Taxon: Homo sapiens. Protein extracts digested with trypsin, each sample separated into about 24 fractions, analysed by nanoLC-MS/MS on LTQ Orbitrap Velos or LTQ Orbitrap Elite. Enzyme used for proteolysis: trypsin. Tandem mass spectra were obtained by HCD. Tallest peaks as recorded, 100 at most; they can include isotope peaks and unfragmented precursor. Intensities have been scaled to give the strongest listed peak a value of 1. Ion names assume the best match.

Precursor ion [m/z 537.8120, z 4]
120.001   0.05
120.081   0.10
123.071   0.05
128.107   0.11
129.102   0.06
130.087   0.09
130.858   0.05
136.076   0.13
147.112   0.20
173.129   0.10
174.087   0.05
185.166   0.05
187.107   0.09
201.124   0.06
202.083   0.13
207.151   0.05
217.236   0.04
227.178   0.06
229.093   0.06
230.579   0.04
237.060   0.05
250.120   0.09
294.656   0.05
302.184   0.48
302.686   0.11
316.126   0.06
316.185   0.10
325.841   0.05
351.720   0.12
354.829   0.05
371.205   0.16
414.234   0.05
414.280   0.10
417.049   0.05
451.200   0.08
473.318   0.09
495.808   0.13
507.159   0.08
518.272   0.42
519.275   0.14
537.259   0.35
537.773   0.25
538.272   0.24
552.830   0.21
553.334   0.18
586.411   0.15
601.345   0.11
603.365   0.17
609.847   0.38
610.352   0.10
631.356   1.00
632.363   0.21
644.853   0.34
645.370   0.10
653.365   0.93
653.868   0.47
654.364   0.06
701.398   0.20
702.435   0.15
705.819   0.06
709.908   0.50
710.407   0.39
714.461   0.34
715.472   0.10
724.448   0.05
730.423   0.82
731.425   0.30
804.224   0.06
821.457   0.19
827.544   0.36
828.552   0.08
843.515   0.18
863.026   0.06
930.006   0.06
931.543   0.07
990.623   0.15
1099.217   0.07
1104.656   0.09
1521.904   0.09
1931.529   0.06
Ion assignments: 147.112 is y1 +K | 473.318 is y4 +RGI | 586.411 is y5 +I | 714.461 is y6 +Q | 827.544 is y7 +L | 414.280 is y7++ | 990.623 is y8 +Y | 495.808 is y8++ | 1104.656 is y9 +N | 552.830 is y9++ | 609.847 is y10++ +N | 653.365 is y11++ +S | 709.908 is y12++ +L | 645.370 is y16+++ | 371.205 is b3 +DVR | 518.272 is b4 +F | 631.356 is b5 +I | 316.185 is b5++ | 730.423 is b6 +V | 843.515 is b7 +L | 129.102 is y1-H2O | 130.087 is y1-NH3 | 601.345 is y10-NH3++ | 644.853 is y11-NH3++ | 701.398 is y12-NH3++ | 187.107 is a2 | 603.365 is a5 | 173.129 is int. LS-CO | 174.087 is int. SN-CO | 201.124 is int. LS | 202.083 is int. SN | 229.093 is int. NN | 316.126 is int. SNN | 414.234 is int. VLSN | 120.081 is immonium F | 136.076 is immonium Y | 519.275 is b4 isotope | 553.334 is y9++ isotope | 610.352 is y10++ isotope | 632.363 is b5 isotope | 653.868 is y11++ isotope | 654.364 is y11++ 2nd isotope | 710.407 is y12++ isotope | 731.425 is b6 isotope | 828.552 is y7 isotope
Rank 1: DVRFIVLSNNYLQIRGIK, probability 0.99
PTMs: none | Formula: C98H162N28O26 | Calculated mass: 2147.2215 Da | Matched intensity: 74% | Protein match: Neural cell adhesion molecule 1 (NCAM1, P13591) | Residues: 163-180 | Order not fixed by the main ion series: D1-V2, R15-I17